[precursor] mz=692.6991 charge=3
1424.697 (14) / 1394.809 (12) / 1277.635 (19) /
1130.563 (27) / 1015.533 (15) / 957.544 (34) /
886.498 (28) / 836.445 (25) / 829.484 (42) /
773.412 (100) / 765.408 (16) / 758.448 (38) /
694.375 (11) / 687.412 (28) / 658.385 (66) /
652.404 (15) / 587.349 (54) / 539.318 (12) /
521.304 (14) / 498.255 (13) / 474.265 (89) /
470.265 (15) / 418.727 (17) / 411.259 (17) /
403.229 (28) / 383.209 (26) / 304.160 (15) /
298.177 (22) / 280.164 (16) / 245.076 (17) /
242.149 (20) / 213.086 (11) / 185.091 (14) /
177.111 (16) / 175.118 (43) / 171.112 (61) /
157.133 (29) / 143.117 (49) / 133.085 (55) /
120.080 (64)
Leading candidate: AVAPSIIFFDELDALAVER
Reliability: 0.90
Formula: C96H150N22O29; Theoretical neutral mass: 2075.0939 Da; Precursor error: -8.9 ppm; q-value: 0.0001; Protein: ATPase family gene 2 protein homolog A (AFG2A, Q8NB90); Location: 718-736; Species: Homo sapiens; Order not shown by the fragments: A1-V2, P4-I6
Annotation: y1 175.118; y2 304.160; y3 403.229; y4 474.265; y5 587.349; y6 658.385; y7 773.412; y8 886.498; y9 1015.533; y10 1130.563; y11 1277.635; y12 1424.697; b2 171.112; b3 242.149; b6 539.318; b7 652.404; b6-H2O 521.304; a2 143.117; internal PS 185.091; internal DE 245.076; internal PSI-H2O 280.164; internal PSI 298.177; internal PSII 411.259; imm. F 120.080

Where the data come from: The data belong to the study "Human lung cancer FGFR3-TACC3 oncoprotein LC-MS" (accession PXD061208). Species of origin: Homo sapiens. Experimental condition: strain: A549; material: cell lysate immunoprecipitate; genotype: FGFR3 overexpression; extract: anti-FLAG immunoprecipitation. Enzyme used for proteolysis: trypsin. The measurements used Orbitrap Exploris 480 as the mass spectrometer and HCD for fragmentation.